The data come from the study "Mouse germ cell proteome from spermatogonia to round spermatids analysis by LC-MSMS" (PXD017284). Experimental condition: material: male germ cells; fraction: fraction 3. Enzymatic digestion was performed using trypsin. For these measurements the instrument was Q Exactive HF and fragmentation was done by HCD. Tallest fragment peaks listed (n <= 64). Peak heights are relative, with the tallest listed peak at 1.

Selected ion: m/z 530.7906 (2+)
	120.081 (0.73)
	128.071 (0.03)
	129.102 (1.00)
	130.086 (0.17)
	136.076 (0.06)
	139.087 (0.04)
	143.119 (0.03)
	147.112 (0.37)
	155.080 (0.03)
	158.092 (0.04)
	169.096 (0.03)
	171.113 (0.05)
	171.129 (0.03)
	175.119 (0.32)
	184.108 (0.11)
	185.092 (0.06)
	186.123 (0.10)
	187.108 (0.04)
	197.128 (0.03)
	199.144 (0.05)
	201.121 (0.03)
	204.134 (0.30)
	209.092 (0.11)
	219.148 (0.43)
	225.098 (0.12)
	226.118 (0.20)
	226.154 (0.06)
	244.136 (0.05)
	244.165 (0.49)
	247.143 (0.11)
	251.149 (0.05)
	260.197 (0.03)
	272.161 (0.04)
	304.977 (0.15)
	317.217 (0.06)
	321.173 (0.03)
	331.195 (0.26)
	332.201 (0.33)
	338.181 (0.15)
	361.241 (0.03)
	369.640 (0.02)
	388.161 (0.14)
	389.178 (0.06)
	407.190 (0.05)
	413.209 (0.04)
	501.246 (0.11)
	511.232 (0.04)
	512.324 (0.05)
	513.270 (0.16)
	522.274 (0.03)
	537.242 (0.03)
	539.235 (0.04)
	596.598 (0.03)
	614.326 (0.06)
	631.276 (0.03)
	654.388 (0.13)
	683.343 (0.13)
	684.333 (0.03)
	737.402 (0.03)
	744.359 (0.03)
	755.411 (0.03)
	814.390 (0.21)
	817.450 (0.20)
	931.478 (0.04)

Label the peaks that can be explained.
y1 +K = 147.112, y2 +G = 204.134, y3 +I = 317.217, y6 +SHL = 654.388, y7 +Y = 817.450, b3 +DKY = 407.190, b5 +SH = 631.276, b6 +L = 744.359, y1-H2O = 129.102, y1-NH3 = 130.086, y2-H2O = 186.123, y2-NH3 = 187.108, b2-H2O = 226.118, b3-H2O = 389.178, prec-NH3^2 = 522.274, SHL internal = 338.181, YSH internal = 388.161, YSHL internal = 501.246, imm(Y) = 136.076

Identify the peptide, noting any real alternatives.
DKYSHLIGK
Conf.: secure